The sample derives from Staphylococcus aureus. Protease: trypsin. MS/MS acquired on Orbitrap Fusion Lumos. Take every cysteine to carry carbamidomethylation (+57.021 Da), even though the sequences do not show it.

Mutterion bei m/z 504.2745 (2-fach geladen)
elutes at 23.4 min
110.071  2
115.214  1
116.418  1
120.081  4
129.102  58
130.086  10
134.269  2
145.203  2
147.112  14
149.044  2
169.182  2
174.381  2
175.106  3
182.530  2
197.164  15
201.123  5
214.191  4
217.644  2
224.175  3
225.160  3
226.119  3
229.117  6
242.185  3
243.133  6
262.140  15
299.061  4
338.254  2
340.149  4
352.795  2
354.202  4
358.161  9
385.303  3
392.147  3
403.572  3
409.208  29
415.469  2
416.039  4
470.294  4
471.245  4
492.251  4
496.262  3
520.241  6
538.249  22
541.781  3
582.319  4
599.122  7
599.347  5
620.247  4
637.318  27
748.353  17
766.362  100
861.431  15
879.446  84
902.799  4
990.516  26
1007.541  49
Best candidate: KIEVEFDK
Assignment confidence: confident, 99%
Intensity explained: 82%; Bonds covered: 7 of 7; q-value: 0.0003
Explained peaks:
imm. F: 120.081
y1-H2O+: 129.102
y1-NH3+: 130.086
y1+: 147.112
internal-EV-CO: 201.123
a2+: 214.191
b2-H2O+: 224.175
b2-NH3+: 225.160
internal-EV: 229.117
b2+: 242.185
internal-IE: 243.133
y2+: 262.140
internal-EVE-H2O: 340.149
b3-NH3+: 354.202
internal-EVE: 358.161
internal-EFD: 392.147
y3+: 409.208
b4+: 470.294
internal-IEVE: 471.245
y4-H2O+: 520.241
y4+: 538.249
b5-NH3+: 582.319
y5+: 637.318
y6-H2O+: 748.353
y6+: 766.362
b7+: 861.431
y7+: 879.446
parent+: 1007.541